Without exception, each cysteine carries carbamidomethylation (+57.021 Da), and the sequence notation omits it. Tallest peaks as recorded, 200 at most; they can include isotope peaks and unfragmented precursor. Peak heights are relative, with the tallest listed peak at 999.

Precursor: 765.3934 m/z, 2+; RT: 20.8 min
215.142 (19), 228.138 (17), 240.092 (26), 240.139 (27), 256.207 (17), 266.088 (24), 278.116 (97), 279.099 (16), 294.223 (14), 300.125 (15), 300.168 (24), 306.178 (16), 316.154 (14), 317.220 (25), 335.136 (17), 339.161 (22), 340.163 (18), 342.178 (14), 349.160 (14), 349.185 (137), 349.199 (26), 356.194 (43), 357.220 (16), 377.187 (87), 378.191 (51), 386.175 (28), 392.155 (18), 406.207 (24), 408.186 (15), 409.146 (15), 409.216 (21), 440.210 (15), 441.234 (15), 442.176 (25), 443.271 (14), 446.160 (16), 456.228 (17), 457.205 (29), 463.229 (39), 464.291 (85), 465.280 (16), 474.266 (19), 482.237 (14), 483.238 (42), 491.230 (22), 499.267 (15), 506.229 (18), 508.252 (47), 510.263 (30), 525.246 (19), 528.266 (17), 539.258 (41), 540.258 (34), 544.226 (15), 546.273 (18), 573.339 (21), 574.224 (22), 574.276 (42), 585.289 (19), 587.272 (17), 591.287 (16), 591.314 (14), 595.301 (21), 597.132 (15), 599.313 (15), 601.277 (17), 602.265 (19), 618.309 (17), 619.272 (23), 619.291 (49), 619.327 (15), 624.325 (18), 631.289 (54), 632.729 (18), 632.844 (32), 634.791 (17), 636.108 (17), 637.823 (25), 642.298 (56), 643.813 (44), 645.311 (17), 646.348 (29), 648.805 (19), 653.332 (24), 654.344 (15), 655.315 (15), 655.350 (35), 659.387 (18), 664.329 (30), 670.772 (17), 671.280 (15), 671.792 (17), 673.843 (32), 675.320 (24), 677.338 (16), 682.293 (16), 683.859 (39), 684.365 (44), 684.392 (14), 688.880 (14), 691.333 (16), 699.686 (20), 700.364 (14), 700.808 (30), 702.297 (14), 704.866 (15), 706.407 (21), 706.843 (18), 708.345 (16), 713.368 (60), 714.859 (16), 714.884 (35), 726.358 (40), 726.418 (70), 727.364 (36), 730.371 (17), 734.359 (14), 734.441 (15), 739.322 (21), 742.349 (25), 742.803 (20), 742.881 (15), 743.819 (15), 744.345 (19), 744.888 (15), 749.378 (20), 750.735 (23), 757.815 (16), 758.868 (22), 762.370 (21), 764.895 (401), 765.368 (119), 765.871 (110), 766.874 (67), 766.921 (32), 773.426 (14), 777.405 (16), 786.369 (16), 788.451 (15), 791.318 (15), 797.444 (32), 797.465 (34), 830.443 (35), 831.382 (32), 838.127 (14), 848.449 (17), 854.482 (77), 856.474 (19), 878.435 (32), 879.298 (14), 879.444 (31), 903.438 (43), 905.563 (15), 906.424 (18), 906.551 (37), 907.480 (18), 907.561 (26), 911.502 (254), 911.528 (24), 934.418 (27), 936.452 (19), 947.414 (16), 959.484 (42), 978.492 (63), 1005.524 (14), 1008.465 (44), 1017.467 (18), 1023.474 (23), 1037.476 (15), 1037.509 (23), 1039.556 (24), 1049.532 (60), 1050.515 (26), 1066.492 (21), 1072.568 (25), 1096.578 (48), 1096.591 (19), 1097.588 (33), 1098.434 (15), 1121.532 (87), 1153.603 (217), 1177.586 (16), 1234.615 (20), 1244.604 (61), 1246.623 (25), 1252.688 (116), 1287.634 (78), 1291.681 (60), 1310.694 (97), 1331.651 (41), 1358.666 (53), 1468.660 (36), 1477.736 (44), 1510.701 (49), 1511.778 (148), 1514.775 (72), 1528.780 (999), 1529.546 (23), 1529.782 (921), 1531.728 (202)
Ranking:
1. YGGVGGQGGAVYFVAK (confidence 99%)
Error: +3.1 ppm
Share of listed intensity explained: 27%
Measured neutral mass: 1528.772 Da
Order taken from the database: V14-K16
Interpreted peaks:
278.116  b(3)
317.220  y(3)
342.178  int(VGGQ)
377.187  b(4)
464.291  y(4)
491.230  b(6)
601.277  b(7)-H2O
602.265  b(7)-NH3
619.291  b(7)
655.350  y(14)^2
683.859  y(15)^2
684.365  y(15)^2 13C
726.418  y(6)
786.369  b(10)-H2O
797.465  y(7)
854.482  y(8)
903.438  b(11)
911.502  y(9)
1039.556  y(10)
1066.492  b(12)
1096.578  y(11)
1097.588  y(11) 13C
1153.603  y(12)
1252.688  y(13)
1529.782  precursor

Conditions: Digestion of the proteins employed trypsin. Instrument of acquisition: timsTOF Pro.